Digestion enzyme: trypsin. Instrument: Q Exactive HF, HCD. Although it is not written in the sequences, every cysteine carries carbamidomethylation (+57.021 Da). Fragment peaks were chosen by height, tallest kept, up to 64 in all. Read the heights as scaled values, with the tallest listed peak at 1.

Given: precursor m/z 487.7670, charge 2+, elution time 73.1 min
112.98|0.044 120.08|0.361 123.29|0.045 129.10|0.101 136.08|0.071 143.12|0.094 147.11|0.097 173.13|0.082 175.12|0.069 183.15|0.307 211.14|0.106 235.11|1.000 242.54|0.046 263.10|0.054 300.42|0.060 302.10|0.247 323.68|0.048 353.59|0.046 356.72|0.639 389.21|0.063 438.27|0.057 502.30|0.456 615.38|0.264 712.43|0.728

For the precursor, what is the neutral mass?
Neutral mass: 973.519 Da; formula: (m/z − 1.00728) × 2.

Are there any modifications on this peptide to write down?
No modifications to list.

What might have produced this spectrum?
DFPILNQK (very high, 99%)

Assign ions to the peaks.
  235.11 a2
  712.43 y6
  356.72 y6++
  502.30 y4
  120.08 F immonium
  183.15 int(PI-CO)
  615.38 y5
  211.14 int(PI)
  129.10 y1-H2O
  147.11 y1
  389.21 y3
  438.27 int(PILN)
  263.10 b2

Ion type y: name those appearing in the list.
y1, y3, y4, y5 and y6.

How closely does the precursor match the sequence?
m/z calculated: 487.7689. Resulting error: -3.9 ppm.

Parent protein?
Cysteine desulfurase (BSQ49_06975, A0A3Q8CKE9, Liquorilactobacillus hordei), residues 11 to 18.

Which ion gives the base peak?
Peak at m/z 235.11, assigned a2: the first 2 residues (DF), charge 1+, minus CO.